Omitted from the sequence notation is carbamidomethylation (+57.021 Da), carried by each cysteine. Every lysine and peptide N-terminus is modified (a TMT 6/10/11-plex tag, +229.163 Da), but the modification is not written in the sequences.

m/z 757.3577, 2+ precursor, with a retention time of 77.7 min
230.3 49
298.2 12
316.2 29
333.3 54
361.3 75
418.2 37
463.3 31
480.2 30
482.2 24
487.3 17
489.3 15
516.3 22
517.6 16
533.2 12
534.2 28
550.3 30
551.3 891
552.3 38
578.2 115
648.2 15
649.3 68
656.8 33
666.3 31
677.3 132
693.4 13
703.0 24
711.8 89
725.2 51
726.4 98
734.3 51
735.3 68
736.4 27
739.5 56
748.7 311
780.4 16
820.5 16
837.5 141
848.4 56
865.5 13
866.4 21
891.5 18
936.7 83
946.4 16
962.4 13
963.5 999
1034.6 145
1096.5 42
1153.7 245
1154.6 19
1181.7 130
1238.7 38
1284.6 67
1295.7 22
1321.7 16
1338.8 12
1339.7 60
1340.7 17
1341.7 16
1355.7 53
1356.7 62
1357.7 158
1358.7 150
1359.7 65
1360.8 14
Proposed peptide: MGCVGNDAFGTR
Confidence in the match: 0.99
Elemental formula: C59[13C]4H101N18[15N]O20S2
Calculated monoisotopic mass: 1512.7016 Da
Mass error: -0.5 ppm
Bonds covered: 11 of 11
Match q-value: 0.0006
Protein match: Adenosine kinase (PAPYR_5694, A0ABQ8UGW6)
Location: 87-98
Organism: Paratrimastix pyriformis
Peptide ends: one end was not made by the enzyme
Identified fragments:
230.3 49 (unassigned)
298.2 12 (unassigned)
316.2 29 (y3-NH3)
333.3 54 (unassigned)
361.3 75 (b1)
418.2 37 (b2)
463.3 31 (y4-NH3)
480.2 30 (y4)
482.2 24 (unassigned)
487.3 17 (unassigned)
489.3 15 (unassigned)
516.3 22 (unassigned)
517.6 16 (unassigned)
533.2 12 (unassigned)
534.2 28 (y5-NH3)
550.3 30 (a3)
551.3 891 (y5)
552.3 38 (y5+i)
578.2 115 (b3)
648.2 15 (unassigned)
649.3 68 (unassigned)
656.8 33 (unassigned)
666.3 31 (y6)
677.3 132 (b4)
693.4 13 (unassigned)
703.0 24 (unassigned)
711.8 89 (unassigned)
725.2 51 (unassigned)
726.4 98 (unassigned)
734.3 51 (b5)
735.3 68 (unassigned)
736.4 27 (unassigned)
739.5 56 (unassigned)
748.7 311 (p-H2O^2)
780.4 16 (unassigned)
820.5 16 (unassigned)
837.5 141 (y8)
848.4 56 (b6)
865.5 13 (unassigned)
866.4 21 (unassigned)
891.5 18 (unassigned)
936.7 83 (y9)
946.4 16 (unassigned)
962.4 13 (unassigned)
963.5 999 (b7)
1034.6 145 (b8)
1096.5 42 (y10)
1153.7 245 (y11)
1154.6 19 (y11+i)
1181.7 130 (b9)
1238.7 38 (b10)
1284.6 67 (unassigned)
1295.7 22 (unassigned)
1321.7 16 (unassigned)
1338.8 12 (unassigned)
1339.7 60 (b11)
1340.7 17 (b11+i)
1341.7 16 (unassigned)
1355.7 53 (unassigned)
1356.7 62 (unassigned)
1357.7 158 (unassigned)
1358.7 150 (unassigned)
1359.7 65 (unassigned)
1360.8 14 (unassigned)

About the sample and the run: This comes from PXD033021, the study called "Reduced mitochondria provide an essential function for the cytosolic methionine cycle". Sampled organism(s): Paratrimastix pyriformis. Experimental condition: material: cells; tmt channels: differential centrifugation subcellular fractions (LOPIT). The proteins had been digested by trypsin. The mass spectrometer used was Orbitrap Fusion, with CID as the fragmentation method. Expect fragment mass errors of up to 0.5 m/z.